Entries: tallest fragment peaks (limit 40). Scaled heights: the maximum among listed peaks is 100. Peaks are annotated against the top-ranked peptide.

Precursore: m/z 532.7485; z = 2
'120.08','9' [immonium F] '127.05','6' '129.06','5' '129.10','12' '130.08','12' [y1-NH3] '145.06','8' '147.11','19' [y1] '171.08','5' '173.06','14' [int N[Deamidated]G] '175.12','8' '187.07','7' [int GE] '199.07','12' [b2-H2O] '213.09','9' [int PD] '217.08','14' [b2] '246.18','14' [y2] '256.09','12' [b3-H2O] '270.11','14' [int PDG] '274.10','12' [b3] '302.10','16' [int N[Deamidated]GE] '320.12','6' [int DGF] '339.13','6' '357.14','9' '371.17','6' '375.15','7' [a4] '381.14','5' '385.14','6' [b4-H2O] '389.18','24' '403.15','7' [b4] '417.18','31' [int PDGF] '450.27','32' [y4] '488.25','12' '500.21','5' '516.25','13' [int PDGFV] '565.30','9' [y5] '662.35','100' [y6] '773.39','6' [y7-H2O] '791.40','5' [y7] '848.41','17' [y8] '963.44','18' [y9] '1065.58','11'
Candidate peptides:
- TN[Deamidated]GEPDGFVK: almost certain
Modifications: deamidation on N2
Bonds covered: 8 of 9
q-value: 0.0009

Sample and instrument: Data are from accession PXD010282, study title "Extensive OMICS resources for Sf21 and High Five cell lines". Organisms in this study: Spodoptera frugiperda and Trichoplusia ni. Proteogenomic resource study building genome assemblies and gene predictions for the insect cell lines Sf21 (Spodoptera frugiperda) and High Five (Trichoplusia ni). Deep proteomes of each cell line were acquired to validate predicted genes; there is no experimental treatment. The sample: strain: Sf21; material: cells; extract: tryptic peptides, high pH reversed-phase prefractionated; method: MaxQuant Andromeda peak list, HCD FTMS. The protein sample was treated with trypsin for digestion. The peak lists were processed by MaxQuant, which moves fragments of known charge to their 1+ m/z.